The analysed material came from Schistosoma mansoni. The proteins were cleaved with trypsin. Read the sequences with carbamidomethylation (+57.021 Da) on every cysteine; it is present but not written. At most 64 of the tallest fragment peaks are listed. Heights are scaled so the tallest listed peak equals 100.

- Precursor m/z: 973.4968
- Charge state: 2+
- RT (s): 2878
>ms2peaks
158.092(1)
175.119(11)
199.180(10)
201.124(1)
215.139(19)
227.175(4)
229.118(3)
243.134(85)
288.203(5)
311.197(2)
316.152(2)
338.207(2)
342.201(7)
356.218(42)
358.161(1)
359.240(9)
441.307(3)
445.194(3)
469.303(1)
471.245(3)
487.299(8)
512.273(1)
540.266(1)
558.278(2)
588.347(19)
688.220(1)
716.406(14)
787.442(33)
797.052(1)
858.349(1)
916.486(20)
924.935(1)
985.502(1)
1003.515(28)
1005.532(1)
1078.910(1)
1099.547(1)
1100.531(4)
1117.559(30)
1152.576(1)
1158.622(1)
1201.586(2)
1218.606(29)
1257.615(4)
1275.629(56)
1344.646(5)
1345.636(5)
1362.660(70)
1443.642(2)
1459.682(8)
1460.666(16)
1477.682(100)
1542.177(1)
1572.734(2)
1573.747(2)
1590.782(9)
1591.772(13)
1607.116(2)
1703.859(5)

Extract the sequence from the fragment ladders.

The precursor at m/z 973.4968 with charge 2+ has a neutral mass of 1944.979 Da.

y ladder, starting at 19.018 for water plus a proton, read from the C-terminus:
y1 175.119: +156.101 = R
y2 288.203: +113.084 = L/I
y3 359.240: +71.037 = A
y4 487.299: +128.059 = Q
y5 588.347: +101.048 = T
y6 716.406: +128.059 = Q
y7 787.442: +71.036 = A
y8 916.486: +129.044 = E
y9 1003.515: +87.029 = S
y10 1117.559: +114.044 = N
y11 1218.606: +101.047 = T
y12 1275.629: +57.023 = G
y13 1362.660: +87.031 = S
y14 1477.682: +115.022 = D
y15 1590.782: +113.100 = L/I
y16 1703.859: +113.077 = L/I
The whole peptide (MH+) lies 242.13 above the last y ion, matching maybe E + L/I, or K + N; order not shown

Series: b; read from: N-terminus; start: a proton (1.007):
b2 243.134: +242.127 = maybe E + L/I, or K + N; order not shown
b3 356.218: +113.084 = L/I
b4 469.303: +113.085 = L/I
b? 1459.682: +990.379 = an unresolved gap

Combined: <gap 242.127>LLDSGTNSEAQTQALR. These steps give only the mass of each gap. Any L could be I.

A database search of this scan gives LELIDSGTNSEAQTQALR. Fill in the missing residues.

242.127 = LE (calculated 242.127)
Its calculated mass is 1944.975 Da, and the precursor gives 1944.979.

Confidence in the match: confident
What each peak is:
y1-NH3 158.092
y1 175.119
LI-CO internal 199.180
ID-CO internal 201.124
a2 215.139
LI internal 227.175
ID internal 229.118
b2 243.134
y2 288.203
IDS internal 316.152
b3-H2O 338.207
LID internal 342.201
b3 356.218
y3 359.240
a4 441.307
b4 469.303
ELID internal 471.245
y4 487.299
y5 588.347
y6 716.406
y7 787.442
y8 916.486
y9-H2O 985.502
y9 1003.515
y10-H2O 1099.547
y10-NH3 1100.531
y10 1117.559
y11-NH3 1201.586
y11 1218.606
y12-H2O 1257.615
y12 1275.629
y13-H2O 1344.646
y13-NH3 1345.636
y13 1362.660
b14 1459.682
y14-NH3 1460.666
y14 1477.682
y15-NH3 1573.747
y15 1590.782
y16 1703.859